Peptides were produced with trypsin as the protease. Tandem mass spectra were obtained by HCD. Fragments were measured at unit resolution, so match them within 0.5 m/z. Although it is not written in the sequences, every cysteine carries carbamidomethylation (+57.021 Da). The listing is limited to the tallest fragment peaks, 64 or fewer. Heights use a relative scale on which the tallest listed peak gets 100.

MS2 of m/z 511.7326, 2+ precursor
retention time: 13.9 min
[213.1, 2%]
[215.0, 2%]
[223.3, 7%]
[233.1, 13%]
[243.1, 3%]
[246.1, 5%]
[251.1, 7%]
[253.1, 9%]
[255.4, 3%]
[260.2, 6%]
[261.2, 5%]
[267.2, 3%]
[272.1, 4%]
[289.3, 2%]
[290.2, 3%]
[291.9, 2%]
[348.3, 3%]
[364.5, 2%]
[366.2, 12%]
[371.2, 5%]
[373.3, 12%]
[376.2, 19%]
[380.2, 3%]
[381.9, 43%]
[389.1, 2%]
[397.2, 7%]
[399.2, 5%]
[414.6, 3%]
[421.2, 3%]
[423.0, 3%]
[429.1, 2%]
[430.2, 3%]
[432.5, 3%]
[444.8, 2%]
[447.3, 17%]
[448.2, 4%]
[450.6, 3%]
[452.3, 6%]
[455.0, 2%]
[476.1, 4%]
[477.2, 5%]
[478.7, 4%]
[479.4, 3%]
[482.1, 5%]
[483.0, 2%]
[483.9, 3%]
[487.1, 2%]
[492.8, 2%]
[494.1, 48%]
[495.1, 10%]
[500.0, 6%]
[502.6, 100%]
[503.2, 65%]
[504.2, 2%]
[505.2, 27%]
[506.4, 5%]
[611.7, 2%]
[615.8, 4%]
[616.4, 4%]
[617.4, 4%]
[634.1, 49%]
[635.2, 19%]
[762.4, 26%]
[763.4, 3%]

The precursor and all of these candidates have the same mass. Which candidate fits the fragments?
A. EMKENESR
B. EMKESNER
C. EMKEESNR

C

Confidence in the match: 0.99
What each peak is: a2 (233.1), b2-H2O (243.1), y4++ (253.1), b3-H2O (371.2), y3 (376.2), y6++ (381.9), y7++ (447.3), precursor-H2O++ (502.6), y4 (505.2), y4 iso1 (506.4), y5 (634.1), y5 iso1 (635.2), y6 (762.4), y6 iso1 (763.4)